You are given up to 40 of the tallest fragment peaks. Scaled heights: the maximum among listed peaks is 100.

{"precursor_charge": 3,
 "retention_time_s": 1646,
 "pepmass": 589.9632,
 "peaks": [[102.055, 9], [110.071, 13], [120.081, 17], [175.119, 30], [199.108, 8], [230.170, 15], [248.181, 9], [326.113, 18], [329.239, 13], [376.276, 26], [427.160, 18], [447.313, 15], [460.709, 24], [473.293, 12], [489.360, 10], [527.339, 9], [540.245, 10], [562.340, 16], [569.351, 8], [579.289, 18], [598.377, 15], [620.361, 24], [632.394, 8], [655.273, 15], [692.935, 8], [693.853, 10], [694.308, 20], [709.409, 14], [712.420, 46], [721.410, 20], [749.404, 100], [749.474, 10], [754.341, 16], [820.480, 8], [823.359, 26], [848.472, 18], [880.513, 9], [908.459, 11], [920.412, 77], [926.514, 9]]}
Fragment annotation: y1 +R = 175.119; y4 +FQE = 579.289; y6 +ED = 823.359; y7 +P = 920.412; y7(2+) = 460.709; b1 +(+229.16)-V = 329.239; b3 +GS = 473.293; b4 +F = 620.361; b5 +E = 749.404; b6 +V = 848.472; a5 = 721.410; a6 = 820.480; Imm-E = 102.055; Imm-F = 120.081; intact tag = 230.170
Suggested sequence: (+229.16)-VGSFEVPEDFQER, confident, 99%
Molecular formula: C76[13C]4H119N18[15N]O26 | Theoretical neutral mass: 1766.8678 Da | Matched intensity: 54% | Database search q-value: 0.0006 | Protein match: Dynein axonemal heavy chain 1 (DNAH1, Q9P2D7) | Location: 136-148 | Observed mass: 1766.868 Da | Residues the ladder does not order: G2-S3, E8-D9, F10-E12

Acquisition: Derived from Homo sapiens. Experimental condition: material: sperm from semen; clinical group: normal. Enzymatic digestion was performed using trypsin. Instrument: Orbitrap Fusion (fragmentation by HCD).